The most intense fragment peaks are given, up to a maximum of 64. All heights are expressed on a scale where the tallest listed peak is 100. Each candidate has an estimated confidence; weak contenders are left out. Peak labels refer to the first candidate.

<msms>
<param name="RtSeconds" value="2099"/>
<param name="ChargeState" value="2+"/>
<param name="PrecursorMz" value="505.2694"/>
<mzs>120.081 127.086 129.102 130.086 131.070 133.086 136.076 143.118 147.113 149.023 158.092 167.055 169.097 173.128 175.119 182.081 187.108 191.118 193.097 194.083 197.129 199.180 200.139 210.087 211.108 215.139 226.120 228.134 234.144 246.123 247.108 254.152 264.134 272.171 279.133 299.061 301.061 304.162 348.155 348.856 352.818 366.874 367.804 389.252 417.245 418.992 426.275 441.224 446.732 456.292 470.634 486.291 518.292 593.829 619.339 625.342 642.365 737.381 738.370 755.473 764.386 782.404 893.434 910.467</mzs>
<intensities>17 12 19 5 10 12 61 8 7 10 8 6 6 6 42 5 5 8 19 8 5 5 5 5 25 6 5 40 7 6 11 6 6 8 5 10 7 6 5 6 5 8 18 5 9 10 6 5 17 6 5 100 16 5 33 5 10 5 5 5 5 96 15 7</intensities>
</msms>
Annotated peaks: 175.119 -> y1+; 304.162 -> y2+; 417.245 -> y3+; 518.292 -> y4+; 619.339 -> y5+; 782.404 -> y6+; 910.467 -> y7+; 228.134 -> b2+; 158.092 -> y1-NH3+; 764.386 -> y6-H2O+; 893.434 -> y7-NH3+; 446.732 -> y7-H2O++; 211.108 -> b2-NH3+; 200.139 -> a2+; 197.129 -> int TL-H2O; 215.139 -> int TL; 136.076 -> immonium Y
Putative IDs:
1) VQYTTLER	confident, 99%
PTMs: none
Elemental formula: C44H72N12O15
Calculated monoisotopic mass: 1008.5240 Da
Explained intensity: 46%
Backbone bonds with an ion: 7 of 7
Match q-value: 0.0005
Measured neutral mass: 1008.524 Da
Order taken from the database: none

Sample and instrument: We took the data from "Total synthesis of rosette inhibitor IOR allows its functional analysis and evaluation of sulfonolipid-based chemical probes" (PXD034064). Proteins were proteolysed with trypsin.